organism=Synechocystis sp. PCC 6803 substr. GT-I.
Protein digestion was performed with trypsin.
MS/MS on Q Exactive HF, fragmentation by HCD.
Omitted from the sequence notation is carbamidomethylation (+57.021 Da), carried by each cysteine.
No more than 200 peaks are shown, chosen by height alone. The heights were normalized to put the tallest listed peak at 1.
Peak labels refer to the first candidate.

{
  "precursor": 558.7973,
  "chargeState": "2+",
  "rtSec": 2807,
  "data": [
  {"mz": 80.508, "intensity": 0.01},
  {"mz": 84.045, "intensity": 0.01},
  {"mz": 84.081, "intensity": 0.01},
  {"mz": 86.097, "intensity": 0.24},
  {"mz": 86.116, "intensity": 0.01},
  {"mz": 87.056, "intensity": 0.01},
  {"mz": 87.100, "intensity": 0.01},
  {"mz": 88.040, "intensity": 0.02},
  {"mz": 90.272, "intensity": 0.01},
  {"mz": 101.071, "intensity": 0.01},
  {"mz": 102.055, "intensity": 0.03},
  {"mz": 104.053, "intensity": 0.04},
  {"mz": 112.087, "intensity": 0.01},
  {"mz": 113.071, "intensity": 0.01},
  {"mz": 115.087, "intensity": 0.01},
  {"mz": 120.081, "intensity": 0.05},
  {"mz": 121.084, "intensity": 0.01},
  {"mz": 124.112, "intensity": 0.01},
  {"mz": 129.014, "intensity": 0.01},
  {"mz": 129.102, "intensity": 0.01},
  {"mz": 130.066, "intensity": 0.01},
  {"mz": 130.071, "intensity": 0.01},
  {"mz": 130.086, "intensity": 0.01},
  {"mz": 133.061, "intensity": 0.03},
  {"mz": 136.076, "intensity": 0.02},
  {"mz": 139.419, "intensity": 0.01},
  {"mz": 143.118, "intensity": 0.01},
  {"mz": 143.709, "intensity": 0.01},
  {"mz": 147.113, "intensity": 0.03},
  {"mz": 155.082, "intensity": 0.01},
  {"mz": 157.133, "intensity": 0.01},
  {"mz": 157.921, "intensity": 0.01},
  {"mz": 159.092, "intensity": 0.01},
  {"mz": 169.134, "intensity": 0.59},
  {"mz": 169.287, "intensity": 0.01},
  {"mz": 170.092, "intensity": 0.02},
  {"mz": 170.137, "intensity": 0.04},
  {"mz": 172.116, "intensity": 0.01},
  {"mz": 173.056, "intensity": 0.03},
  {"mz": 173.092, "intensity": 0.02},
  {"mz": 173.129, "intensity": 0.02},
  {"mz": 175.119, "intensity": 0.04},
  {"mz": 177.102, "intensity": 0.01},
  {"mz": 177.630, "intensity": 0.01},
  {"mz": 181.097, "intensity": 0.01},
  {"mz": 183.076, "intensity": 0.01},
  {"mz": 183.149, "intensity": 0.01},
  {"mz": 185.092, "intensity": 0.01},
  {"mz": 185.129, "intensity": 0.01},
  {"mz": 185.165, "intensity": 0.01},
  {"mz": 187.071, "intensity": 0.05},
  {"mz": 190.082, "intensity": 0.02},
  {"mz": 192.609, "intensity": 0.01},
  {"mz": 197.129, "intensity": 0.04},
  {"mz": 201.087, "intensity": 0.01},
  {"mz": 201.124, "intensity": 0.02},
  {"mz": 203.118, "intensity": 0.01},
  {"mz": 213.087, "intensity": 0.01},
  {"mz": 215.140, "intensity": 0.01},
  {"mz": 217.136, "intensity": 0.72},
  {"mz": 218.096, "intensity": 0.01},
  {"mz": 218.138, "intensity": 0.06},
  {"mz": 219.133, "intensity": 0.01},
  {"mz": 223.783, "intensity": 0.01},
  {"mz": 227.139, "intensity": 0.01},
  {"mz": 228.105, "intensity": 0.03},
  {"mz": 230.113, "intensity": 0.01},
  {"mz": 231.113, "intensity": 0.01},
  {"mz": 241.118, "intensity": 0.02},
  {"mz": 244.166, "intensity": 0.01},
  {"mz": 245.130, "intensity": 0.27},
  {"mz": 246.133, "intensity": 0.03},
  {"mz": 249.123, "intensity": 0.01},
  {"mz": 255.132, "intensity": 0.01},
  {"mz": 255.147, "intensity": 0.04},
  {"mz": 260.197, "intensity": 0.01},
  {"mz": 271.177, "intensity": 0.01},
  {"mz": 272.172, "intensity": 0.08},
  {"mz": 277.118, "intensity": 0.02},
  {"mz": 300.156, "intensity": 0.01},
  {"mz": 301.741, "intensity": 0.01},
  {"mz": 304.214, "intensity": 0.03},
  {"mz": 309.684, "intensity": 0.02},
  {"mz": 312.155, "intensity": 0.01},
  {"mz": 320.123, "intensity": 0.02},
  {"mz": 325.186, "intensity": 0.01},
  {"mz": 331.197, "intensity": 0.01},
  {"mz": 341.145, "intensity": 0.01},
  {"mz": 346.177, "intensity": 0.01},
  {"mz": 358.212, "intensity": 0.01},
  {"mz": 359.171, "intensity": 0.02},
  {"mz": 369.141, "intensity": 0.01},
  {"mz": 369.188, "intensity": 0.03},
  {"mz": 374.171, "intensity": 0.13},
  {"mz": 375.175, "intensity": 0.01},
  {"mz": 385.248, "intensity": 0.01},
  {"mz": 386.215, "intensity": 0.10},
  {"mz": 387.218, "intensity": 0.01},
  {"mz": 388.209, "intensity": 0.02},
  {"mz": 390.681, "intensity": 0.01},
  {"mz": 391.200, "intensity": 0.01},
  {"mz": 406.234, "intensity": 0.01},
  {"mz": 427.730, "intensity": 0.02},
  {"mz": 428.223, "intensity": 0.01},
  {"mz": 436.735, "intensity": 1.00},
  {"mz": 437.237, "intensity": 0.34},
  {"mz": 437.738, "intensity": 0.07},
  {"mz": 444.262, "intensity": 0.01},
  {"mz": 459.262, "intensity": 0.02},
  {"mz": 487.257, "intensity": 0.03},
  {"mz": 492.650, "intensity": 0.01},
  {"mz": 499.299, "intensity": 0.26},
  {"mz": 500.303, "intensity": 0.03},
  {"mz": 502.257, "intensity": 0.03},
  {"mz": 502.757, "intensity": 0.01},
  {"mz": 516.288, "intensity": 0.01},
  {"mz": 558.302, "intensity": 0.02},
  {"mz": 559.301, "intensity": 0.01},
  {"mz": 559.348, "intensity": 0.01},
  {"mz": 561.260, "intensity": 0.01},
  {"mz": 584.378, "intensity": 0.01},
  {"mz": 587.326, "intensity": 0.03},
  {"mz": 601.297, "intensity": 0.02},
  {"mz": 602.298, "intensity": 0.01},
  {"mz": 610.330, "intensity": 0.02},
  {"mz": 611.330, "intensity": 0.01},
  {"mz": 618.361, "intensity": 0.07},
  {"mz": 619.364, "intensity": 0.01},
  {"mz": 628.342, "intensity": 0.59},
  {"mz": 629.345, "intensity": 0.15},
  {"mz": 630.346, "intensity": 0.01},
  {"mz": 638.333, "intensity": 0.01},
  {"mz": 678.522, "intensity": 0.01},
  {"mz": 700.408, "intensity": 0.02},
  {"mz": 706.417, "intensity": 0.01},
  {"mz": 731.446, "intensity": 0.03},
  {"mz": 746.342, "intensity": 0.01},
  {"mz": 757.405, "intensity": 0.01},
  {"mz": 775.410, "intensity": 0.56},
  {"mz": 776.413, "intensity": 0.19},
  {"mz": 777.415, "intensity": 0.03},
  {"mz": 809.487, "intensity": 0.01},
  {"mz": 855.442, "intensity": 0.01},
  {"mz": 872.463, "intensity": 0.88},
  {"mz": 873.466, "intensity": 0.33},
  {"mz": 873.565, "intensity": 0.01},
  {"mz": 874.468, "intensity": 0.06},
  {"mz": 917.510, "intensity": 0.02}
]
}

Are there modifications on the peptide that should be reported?
No, there is none to report.

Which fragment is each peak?
175.12 = y1+ +R, 272.17 = y2+ +P, 386.22 = y3+ +N, 499.30 = y4+ +I, 628.34 = y5+ +E, 775.41 = y6+ +F, 388.21 = y6++, 872.46 = y7+ +P, 436.74 = y7++, 502.26 = y8++ +M, 245.13 = b2+ +LM, 255.15 = y2-NH3+, 369.19 = y3-NH3+, 610.33 = y5-H2O+, 757.41 = y6-H2O+, 855.44 = y7-NH3+, 427.73 = y7-H2O++, 428.22 = y7-NH3++, 217.14 = a2+, 249.12 = int FE-CO, 277.12 = int FE, 325.19 = int INP, 374.17 = int PFE, 487.26 = int PFEI, 601.30 = int PFEIN, 84.05 = Imm-E-H2O, 86.10 = Imm-L/I, 87.06 = Imm-N, 102.06 = Imm-E, 104.05 = Imm-M, 112.09 = Imm-R-NH3, 120.08 = Imm-F, 87.10 = Imm-L/I iso1, 121.08 = Imm-F iso1, 218.14 = a2+ iso1, 246.13 = b2+ iso1, 375.18 = int PFE iso1, 387.22 = y3+ iso1, 437.24 = y7++ iso1, 437.74 = y7++ iso2, 500.30 = y4+ iso1, 502.76 = y8++ iso1, 602.30 = int PFEIN iso1, 611.33 = y5-H2O+ iso1, 629.35 = y5+ iso1, 630.35 = y5+ iso2, 776.41 = y6+ iso1, 777.42 = y6+ iso2, 873.47 = y7+ iso1, 874.47 = y7+ iso2

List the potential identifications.
#1 LMPFEINPR: 99%

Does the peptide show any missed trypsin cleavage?
No, none.

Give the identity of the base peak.
Ion y7++ is the peak at m/z 436.735: the last 7 residues (PFEINPR), charge 2+.

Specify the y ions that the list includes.
y1, y2, y3, y4, y5, y6, y7 and y8.

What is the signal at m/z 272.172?
m/z 272.172: y2+, the last 2 residues (PR), charge 1+.